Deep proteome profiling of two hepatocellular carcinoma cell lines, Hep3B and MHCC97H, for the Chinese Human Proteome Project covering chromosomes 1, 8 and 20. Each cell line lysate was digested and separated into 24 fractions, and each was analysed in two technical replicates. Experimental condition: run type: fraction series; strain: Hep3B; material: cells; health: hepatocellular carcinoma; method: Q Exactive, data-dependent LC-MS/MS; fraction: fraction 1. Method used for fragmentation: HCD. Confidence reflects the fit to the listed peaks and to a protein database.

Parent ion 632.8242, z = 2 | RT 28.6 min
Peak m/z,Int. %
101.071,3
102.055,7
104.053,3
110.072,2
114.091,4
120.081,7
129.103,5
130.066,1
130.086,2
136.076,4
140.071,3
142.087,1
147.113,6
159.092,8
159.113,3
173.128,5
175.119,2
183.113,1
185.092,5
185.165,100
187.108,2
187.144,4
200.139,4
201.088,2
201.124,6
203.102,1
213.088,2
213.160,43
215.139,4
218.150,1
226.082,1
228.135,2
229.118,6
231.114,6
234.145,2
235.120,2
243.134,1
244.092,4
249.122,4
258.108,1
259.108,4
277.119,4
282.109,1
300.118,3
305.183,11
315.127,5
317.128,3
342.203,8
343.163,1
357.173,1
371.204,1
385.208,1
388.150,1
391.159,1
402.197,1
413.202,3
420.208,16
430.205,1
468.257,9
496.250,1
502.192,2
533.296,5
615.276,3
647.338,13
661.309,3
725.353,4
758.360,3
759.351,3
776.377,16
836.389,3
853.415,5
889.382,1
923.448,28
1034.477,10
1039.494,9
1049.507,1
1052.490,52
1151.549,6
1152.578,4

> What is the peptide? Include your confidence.
1. LVEFENIDSAK 99%

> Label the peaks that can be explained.
102.06 -> E immonium; 120.08 -> F immonium; 129.10 -> y1-H2O; 130.09 -> y1-NH3; 147.11 -> y1; 185.17 -> a2; 200.14 -> y2-H2O; 201.12 -> y2-NH3; 213.16 -> b2; 218.15 -> y2; 226.08 -> int EN-H2O; 228.14 -> int NI; 229.12 -> int VE; 244.09 -> int EN; 249.12 -> int EF-CO; 259.11 -> int EF-H2O; 277.12 -> int EF; 305.18 -> y3; 342.20 -> b3; 343.16 -> int NID; 391.16 -> int FEN; 402.20 -> y4-H2O; 420.21 -> y4; 533.30 -> y5; 647.34 -> y6; 758.36 -> y7-H2O; 759.35 -> y7-NH3; 776.38 -> y7; 923.45 -> y8; 1034.48 -> y9-H2O; 1052.49 -> y9; 1151.55 -> y10

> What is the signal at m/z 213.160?
What appears at m/z 213.160 is b2, namely the first 2 residues (LV), charge 1+.

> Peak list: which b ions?
b2 and b3.

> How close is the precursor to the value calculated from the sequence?
Using the theoretical m/z of 632.8246, one obtains an error of -0.7 ppm.

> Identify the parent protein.
Heterogeneous nuclear ribonucleoprotein L-like (HNRNPLL, Q8WVV9), residues 115 to 125.